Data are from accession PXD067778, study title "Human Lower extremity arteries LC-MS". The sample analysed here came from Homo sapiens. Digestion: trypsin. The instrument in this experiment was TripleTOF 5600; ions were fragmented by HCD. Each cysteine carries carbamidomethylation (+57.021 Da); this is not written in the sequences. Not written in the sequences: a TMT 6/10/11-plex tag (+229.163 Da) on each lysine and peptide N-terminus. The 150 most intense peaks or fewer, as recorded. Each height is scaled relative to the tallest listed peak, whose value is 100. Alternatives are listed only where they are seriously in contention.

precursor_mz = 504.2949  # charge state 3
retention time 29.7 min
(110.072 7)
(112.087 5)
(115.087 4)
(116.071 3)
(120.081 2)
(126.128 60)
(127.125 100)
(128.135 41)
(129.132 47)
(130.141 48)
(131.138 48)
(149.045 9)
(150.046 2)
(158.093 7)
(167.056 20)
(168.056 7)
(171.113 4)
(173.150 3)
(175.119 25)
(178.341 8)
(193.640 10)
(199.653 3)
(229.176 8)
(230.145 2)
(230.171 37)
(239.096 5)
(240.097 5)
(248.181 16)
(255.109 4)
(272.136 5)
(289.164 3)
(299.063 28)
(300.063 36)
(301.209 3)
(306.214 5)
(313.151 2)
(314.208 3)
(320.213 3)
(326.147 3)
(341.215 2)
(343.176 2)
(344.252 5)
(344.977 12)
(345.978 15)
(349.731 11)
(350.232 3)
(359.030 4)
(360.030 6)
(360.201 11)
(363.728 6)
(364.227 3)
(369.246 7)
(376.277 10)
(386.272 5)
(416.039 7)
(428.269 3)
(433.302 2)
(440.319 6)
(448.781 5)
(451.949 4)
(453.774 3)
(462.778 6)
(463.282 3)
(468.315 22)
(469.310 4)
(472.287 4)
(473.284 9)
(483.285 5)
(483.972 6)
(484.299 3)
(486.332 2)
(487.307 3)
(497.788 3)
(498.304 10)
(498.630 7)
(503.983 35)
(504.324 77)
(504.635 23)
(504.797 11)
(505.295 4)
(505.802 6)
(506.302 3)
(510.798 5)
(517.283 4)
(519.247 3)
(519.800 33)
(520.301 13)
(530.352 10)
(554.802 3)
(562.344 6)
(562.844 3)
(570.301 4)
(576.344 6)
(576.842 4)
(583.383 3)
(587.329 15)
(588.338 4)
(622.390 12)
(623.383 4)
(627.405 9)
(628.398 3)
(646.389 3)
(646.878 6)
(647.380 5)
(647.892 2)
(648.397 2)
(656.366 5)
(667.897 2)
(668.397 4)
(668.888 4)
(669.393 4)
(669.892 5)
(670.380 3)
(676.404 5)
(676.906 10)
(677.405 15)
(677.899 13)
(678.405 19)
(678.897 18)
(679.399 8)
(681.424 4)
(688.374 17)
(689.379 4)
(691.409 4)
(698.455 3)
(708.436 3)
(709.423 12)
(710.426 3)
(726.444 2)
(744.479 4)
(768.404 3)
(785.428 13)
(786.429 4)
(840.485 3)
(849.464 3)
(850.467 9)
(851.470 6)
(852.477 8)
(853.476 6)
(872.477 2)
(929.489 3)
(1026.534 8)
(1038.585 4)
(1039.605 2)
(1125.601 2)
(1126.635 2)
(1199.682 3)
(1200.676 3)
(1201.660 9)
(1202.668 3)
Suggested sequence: RVPGSPTNLANR
Confidence: 0.99
Mods: only the fixed ones | Molecular formula: C61[13C]4H112N21[15N]O19 | Calculated monoisotopic mass: 1509.8579 Da | Precursor error: +3.3 ppm | Matched intensity: 49% | Backbone bonds with an ion: 11 of 11 | Species: Homo sapiens | Measured neutral mass: 1509.863 Da
Identified fragments: 112.087 (immonium R-NH3) | 126.128 (reporter) | 127.125 (reporter) | 128.135 (reporter) | 129.132 (reporter) | 130.141 (reporter) | 131.138 (reporter) | 158.093 (y1-NH3) | 175.119 (y1) | 193.640 (b1²⁺) | 230.171 (cleaved tag) | 272.136 (y2-NH3) | 289.164 (y2) | 313.151 (internal PTN) | 320.213 (b4²⁺) | 343.176 (y3-NH3) | 360.201 (y3) | 363.728 (b5²⁺) | 364.227 (b5²⁺ isotope) | 386.272 (b1) | 453.774 (b7-H2O²⁺) | 462.778 (b7²⁺) | 463.282 (b7²⁺ isotope) | 468.315 (b2-NH3) | 473.284 (y4) | 510.798 (b8-H2O²⁺) | 519.800 (b8²⁺) | 520.301 (b8²⁺ isotope) | 570.301 (y5-NH3) | 576.344 (b9²⁺) | 576.842 (b9²⁺ isotope) | 587.329 (y5) | 588.338 (y5 isotope) | 622.390 (b4-NH3) | 668.888 (b11²⁺) | 669.393 (b11²⁺ isotope) | 669.892 (b11²⁺ 2nd isotope) | 688.374 (y6) | 689.379 (y6 isotope) | 698.455 (a5) | 708.436 (b5-H2O) | 709.423 (b5-NH3) | 710.426 (b5-NH3 isotope) | 726.444 (b5) | 768.404 (y7-NH3) | 785.428 (y7) | 786.429 (y7 isotope) | 929.489 (y9) | 1026.534 (y10) | 1038.585 (b8) | 1125.601 (y11)